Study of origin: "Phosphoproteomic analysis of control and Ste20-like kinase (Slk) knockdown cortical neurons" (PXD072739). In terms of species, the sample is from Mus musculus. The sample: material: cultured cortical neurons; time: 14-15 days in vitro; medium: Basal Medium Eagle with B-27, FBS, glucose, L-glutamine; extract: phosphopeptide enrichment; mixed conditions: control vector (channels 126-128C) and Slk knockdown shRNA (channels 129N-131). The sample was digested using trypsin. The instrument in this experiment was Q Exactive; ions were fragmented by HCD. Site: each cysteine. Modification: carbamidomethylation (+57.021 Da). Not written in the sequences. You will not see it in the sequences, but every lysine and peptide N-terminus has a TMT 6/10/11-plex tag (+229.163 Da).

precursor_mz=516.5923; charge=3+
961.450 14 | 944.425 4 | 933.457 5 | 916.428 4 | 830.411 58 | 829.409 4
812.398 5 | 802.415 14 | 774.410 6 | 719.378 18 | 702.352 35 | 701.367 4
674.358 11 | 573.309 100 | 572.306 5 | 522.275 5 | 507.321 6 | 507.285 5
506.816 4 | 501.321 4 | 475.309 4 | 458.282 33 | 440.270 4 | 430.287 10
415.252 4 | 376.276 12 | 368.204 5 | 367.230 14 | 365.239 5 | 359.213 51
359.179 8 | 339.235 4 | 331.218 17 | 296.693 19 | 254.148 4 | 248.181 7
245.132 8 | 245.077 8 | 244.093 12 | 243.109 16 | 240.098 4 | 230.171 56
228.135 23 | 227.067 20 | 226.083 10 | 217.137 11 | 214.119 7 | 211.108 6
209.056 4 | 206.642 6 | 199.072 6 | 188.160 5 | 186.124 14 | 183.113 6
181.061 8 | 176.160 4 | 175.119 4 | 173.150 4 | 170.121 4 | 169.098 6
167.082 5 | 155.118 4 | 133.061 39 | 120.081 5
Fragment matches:
| m/z | ion |
|---|---|
| 133.061 | y1+ |
| 359.213 | b1+ |
| 458.282 | b2+ |
| 573.309 | b3+ |
| 702.352 | b4+ |
| 830.411 | b5+ |
| 961.450 | b6+ |
| 243.109 | y2-H2O+ |
| 244.093 | y2-NH3+ |
| 440.270 | b2-H2O+ |
| 812.398 | b5-H2O+ |
| 944.425 | b6-NH3+ |
| 331.218 | a1+ |
| 430.287 | a2+ |
| 674.358 | a4+ |
| 802.415 | a5+ |
| 933.457 | a6+ |
| 186.124 | int(NV-CO) |
| 214.119 | int(NV) |
| 217.137 | int(ML-CO) |
| 227.067 | int(DE-H2O) |
| 228.135 | int(LN) |
| 245.077 | int(DE) |
| 245.132 | int(ML) |
| 230.171 | intact tag |
Candidate: EVDEQMLNVQN (confidence 99%)
Theoretical neutral mass: 1546.7500 Da; Share of listed intensity explained: 70%; Precursor neutral mass: 1546.755 Da; Specificity: one end was not made by the enzyme